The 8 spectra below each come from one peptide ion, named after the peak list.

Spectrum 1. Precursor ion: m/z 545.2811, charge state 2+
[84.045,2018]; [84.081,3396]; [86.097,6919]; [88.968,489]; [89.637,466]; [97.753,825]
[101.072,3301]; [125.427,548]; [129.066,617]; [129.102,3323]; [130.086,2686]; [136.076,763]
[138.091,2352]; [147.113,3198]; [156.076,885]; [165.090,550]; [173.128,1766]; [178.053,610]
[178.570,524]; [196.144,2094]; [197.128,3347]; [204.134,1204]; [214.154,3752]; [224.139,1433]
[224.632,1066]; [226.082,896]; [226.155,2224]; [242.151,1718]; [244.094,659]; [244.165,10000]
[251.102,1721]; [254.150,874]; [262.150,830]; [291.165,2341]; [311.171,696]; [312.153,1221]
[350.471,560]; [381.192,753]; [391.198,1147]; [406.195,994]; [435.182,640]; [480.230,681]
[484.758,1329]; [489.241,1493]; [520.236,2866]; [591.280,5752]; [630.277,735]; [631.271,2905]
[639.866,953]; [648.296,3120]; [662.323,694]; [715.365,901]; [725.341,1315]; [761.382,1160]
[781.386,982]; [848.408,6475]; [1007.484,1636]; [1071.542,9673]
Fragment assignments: 147.113: y1 +K, 204.134: y2 +G, 291.165: y3 +S, 406.195: y4 +D, 520.236: y5 +N, 648.296: y6 +Q, 761.382: y7 +L, 381.192: y7 2+, 848.408: y8 +S, 242.151: b2 +QL, 129.102: y1-H2O, 130.086: y1-NH3, 630.277: y6-H2O, 631.271: y6-NH3, 224.139: b2-H2O, 311.171: b3-H2O, 312.153: b3-NH3, 781.386: b7-H2O, 101.072: a1, 214.154: a2, 84.045: immonium Q-NH3, 84.081: immonium K-NH3, 86.097: immonium L/I
ID: QLSLQNDSGK (near certain)
PTMs: none | Bond coverage: 8 of 9 | Residues the ladder does not order: Q1-L2

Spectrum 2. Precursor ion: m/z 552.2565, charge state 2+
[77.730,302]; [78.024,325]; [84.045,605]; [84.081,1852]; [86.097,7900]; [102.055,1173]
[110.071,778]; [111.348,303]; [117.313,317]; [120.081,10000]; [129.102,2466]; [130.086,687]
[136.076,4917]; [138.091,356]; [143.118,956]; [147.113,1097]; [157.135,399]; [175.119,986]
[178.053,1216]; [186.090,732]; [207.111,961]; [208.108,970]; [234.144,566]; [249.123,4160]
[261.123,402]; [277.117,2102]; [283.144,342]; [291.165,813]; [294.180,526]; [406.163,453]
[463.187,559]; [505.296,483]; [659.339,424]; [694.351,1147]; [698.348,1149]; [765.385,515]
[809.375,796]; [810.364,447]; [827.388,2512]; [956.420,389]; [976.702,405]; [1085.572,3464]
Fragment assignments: 147.113: y1 +K, 234.144: y2 +S, 291.165: y3 +G, 698.348: y6 +FPY, 827.388: y7 +E, 277.117: b2 +FE, 406.163: b3 +E, 129.102: y1-H2O, 130.086: y1-NH3, 809.375: y7-H2O, 810.364: y7-NH3, 249.123: a2, 261.123: PY internal, 84.045: immonium E-H2O, 84.081: immonium K-NH3, 102.055: immonium E, 120.081: immonium F, 136.076: immonium Y
ID: FEEFPYGSK (near certain)
PTMs: none | Bond coverage: 5 of 8 | Residues the ladder does not order: F1-E2, F4-Y6

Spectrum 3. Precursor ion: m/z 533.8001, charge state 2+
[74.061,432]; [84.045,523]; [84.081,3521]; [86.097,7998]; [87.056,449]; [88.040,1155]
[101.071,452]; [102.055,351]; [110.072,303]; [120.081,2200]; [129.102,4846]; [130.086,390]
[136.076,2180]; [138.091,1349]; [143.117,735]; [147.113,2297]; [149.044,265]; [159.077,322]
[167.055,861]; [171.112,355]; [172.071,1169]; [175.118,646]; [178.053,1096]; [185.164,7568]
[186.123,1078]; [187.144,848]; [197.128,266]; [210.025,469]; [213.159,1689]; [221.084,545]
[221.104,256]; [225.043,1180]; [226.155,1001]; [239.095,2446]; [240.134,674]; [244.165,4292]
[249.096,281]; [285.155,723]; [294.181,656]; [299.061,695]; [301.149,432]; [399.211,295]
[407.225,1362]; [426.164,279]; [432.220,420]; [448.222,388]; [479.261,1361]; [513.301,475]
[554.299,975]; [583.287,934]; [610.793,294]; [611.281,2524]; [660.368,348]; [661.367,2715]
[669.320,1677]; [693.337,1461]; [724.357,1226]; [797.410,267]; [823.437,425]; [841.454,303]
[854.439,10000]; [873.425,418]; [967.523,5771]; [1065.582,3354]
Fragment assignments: 147.113: y1 +K, 244.165: y2 +P, 407.225: y3 +Y, 554.299: y4 +F, 669.320: y5 +D, 797.410: y6 +K, 399.211: y6 2+, 854.439: y7 +G, 967.523: y8 +L, 213.159: b2 +VL, 513.301: b5 +GKD, 660.368: b6 +F, 823.437: b7 +Y, 129.102: y1-H2O, 130.086: y1-NH3, 226.155: y2-H2O, 185.164: a2, 143.117: LG-CO internal, 171.112: LG internal, 186.123: GK internal, 301.149: GKD internal, 426.164: DFY internal, 84.081: immonium K-NH3, 86.097: immonium L/I, 88.040: immonium D, 120.081: immonium F, 136.076: immonium Y
ID: VLGKDFYPK (near certain)
PTMs: none | Bond coverage: 8 of 8 | Residues the ladder does not order: none

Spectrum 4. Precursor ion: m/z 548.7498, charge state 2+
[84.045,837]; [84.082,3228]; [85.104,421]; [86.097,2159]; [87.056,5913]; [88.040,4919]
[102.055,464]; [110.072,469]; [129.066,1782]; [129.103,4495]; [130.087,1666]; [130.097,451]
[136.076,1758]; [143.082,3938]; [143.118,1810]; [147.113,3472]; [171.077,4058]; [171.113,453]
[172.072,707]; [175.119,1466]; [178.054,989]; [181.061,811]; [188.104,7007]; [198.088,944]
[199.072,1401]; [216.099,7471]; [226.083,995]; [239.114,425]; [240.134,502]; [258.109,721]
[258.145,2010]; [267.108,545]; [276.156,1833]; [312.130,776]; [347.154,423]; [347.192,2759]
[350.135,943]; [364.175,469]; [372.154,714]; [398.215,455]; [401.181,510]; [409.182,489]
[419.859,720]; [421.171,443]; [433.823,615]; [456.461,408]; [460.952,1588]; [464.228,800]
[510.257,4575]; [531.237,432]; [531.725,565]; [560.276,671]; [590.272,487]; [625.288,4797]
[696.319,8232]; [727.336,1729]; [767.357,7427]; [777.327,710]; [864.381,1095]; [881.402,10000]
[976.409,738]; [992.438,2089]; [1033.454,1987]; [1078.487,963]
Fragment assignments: 147.113: y1 +K, 276.156: y2 +E, 347.192: y3 +A, 510.257: y4 +Y, 625.288: y5 +D, 696.319: y6 +A, 767.357: y7 +A, 881.402: y8 +N, 216.099: b2 +NT, 401.181: b4 +NA, 129.103: y1-H2O, 130.087: y1-NH3, 258.145: y2-H2O, 864.381: y8-NH3, 198.088: b2-H2O, 199.072: b2-NH3, 312.130: b3-H2O, 87.056: a1, 188.104: a2, 143.082: AA internal, 258.109: AAD internal, 350.135: ADY internal, 372.154: NAAD internal, 421.171: AADY internal, 84.045: immonium E-H2O, 84.082: immonium K-NH3, 88.040: immonium D, 102.055: immonium E, 136.076: immonium Y
ID: NTNAADYAEK (near certain)
PTMs: none | Bond coverage: 8 of 9 | Residues the ladder does not order: N1-T2

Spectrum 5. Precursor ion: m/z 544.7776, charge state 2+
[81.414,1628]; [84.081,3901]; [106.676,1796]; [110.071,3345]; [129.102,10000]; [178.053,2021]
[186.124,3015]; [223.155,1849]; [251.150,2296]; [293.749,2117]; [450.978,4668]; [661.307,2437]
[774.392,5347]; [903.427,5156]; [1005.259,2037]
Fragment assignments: 661.307: y5, 774.392: y6 +L, 903.427: y7 +E, 186.124: b2 +GK, 84.081: immonium K-NH3, 110.071: immonium H
ID: GKELYEGHR (very likely)
PTMs: none | Bond coverage: 3 of 8 | Residues the ladder does not order: G1-K2, Y5-R9

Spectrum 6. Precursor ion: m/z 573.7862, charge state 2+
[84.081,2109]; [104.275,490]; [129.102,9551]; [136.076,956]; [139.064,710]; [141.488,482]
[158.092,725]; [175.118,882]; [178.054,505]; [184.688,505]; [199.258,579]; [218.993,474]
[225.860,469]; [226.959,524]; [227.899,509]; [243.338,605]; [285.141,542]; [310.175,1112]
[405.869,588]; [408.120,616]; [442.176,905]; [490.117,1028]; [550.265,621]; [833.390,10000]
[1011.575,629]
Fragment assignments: 175.118: y1 +R, 550.265: y4 +NNF, 833.390: y7 +PAD, 158.092: a2, 84.081: immonium K-NH3
ID: NAKPADNNFR (very likely)
PTMs: none | Bond coverage: 3 of 9 | Residues the ladder does not order: N1-K3, P4-D6, N7-F9

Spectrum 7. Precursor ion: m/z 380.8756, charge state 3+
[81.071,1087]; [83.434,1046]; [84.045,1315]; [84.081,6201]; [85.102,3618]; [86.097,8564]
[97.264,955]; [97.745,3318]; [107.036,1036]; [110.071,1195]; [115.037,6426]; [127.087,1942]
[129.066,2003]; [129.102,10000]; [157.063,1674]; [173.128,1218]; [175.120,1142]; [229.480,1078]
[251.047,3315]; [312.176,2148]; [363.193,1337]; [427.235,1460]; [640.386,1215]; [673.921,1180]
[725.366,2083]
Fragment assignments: 175.120: y1 +R, 312.176: y2 +H, 725.366: y6, 363.193: y6 2+, 427.235: y7 2+ +K, 157.063: b2-H2O, 84.045: immonium Q-NH3, 84.081: immonium K-NH3, 86.097: immonium L/I, 110.071: immonium H
ID: SSLKGDQLHR (very likely)
PTMs: none | Bond coverage: 4 of 9 | Residues the ladder does not order: S1-L3, G5-L8

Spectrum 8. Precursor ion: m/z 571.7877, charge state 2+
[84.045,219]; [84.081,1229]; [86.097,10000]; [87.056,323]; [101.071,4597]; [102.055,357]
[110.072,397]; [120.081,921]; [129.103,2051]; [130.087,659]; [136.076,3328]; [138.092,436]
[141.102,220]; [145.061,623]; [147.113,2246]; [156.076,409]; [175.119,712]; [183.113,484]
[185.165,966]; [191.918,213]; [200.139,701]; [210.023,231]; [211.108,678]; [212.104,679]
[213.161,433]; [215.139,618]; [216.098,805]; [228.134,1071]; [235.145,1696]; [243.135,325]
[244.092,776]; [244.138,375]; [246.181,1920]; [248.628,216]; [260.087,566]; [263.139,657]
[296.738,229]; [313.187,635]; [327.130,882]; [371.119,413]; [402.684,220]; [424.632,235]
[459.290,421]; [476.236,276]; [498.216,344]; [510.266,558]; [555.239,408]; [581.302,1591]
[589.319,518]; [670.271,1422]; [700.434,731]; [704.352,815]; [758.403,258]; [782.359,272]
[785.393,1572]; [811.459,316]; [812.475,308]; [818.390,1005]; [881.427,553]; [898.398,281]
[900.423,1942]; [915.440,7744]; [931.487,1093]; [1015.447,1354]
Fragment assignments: 147.113: y1 +K, 246.181: y2 +V, 476.236: y4 +DD, 589.319: y5 +I, 704.352: y6 +D, 818.390: y7 +N, 915.440: y8 +P, 228.134: b2 +IN, 129.103: y1-H2O, 130.087: y1-NH3, 211.108: b2-NH3, 200.139: a2, 212.104: NP internal, 327.130: PND internal, 555.239: PNDID internal, 670.271: PNDIDD internal, 84.081: immonium K-NH3, 86.097: immonium L/I, 87.056: immonium N
ID: INPNDIDDVK (near certain)
PTMs: none | Bond coverage: 7 of 9 | Residues the ladder does not order: I1-N2

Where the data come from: This one is from Flavobacterium johnsoniae. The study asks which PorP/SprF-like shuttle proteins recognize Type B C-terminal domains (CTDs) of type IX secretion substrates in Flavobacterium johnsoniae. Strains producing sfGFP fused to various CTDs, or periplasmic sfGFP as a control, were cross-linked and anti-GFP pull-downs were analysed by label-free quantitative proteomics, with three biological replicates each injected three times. The protease used was trypsin. Spectrometer: Q Exactive Plus. Fragments with a clear isotope pattern were recalculated as singly charged ions.